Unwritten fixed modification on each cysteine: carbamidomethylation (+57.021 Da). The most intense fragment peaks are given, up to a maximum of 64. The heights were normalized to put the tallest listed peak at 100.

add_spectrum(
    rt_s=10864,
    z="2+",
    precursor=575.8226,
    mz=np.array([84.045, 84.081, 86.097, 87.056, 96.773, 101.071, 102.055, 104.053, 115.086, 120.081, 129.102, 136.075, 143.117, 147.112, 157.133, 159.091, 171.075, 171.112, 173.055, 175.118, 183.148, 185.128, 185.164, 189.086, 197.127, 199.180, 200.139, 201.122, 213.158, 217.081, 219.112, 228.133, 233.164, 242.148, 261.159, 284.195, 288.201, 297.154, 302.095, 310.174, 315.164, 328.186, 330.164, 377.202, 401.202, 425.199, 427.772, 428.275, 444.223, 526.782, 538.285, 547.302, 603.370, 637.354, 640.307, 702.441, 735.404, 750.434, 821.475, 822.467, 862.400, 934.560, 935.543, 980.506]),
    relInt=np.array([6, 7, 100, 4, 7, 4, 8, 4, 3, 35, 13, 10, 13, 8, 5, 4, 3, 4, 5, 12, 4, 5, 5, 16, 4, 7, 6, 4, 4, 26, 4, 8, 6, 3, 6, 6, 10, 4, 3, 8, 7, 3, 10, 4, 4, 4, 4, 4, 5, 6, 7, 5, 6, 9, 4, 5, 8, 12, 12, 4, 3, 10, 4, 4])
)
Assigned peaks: y1 +K (147.112) | y2 +Y (310.174) | y3 +D (425.199) | y4 +L (538.285) | y5 +V (637.354) | y6 +L (750.434) | y7 +A (821.475) | y8 +L (934.560) | b2 +SE (217.081) | b3 +L (330.164) | b4 +A (401.202) | y1-H2O (129.102) | a2 (189.086) | internal LA-CO (157.133) | internal LA (185.128) | internal LV-CO (185.164) | internal LV (213.158) | internal ALV (284.195) | internal VLD (328.186) | imm E-H2O (84.045) | imm K-NH3 (84.081) | imm L/I (86.097) | imm E (102.055) | imm Y (136.075)
Likeliest peptide: SELALVLDYK (secure)
PTMs: none
Elemental formula: C53H87N11O17
Precursor error: +2.2 ppm
Share of listed intensity explained: 55%
Bonds covered: 8 of 9
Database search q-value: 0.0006
Measured neutral mass: 1149.631 Da

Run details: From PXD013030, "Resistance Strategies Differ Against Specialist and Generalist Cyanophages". Experimental condition: organism: Synechococcus; treatment: cyanophage infection. Digestion of the proteins employed trypsin. MS instrument: Q Exactive | fragmentation: HCD.